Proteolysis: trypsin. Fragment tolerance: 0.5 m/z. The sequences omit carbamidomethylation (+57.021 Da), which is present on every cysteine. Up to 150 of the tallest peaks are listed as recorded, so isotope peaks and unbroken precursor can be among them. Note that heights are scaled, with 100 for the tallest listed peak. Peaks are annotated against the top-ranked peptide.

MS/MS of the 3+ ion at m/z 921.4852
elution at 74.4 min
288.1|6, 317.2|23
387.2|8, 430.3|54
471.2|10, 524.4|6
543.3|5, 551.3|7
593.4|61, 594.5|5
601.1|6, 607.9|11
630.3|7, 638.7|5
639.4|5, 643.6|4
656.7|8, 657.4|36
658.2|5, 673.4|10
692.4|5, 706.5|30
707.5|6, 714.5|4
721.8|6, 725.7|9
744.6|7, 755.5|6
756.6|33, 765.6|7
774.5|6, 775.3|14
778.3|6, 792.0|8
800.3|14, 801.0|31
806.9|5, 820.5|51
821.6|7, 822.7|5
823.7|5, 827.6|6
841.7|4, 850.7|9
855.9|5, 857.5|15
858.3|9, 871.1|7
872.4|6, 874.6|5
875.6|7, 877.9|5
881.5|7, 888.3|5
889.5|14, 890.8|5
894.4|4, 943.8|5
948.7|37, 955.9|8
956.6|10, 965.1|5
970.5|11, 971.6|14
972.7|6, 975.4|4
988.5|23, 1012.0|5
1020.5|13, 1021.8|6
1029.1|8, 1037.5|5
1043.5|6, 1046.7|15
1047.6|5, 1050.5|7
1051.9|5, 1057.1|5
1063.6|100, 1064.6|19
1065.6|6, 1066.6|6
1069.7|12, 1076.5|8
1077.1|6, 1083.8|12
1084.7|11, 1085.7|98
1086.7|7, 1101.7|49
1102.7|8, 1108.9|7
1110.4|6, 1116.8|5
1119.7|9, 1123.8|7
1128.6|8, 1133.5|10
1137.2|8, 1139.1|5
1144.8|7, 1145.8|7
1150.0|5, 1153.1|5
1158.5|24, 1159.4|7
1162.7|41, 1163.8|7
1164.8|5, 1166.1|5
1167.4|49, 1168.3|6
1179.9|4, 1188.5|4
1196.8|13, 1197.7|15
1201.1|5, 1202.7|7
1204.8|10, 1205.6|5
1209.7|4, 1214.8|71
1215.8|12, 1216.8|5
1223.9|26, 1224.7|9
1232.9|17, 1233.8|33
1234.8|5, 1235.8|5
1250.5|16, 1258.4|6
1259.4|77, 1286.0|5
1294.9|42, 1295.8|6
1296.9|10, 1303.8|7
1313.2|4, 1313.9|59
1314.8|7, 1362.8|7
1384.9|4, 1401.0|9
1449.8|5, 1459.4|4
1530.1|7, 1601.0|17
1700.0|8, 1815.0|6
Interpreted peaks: none made
Assignment: none found
Observed mass: 2761.434 Da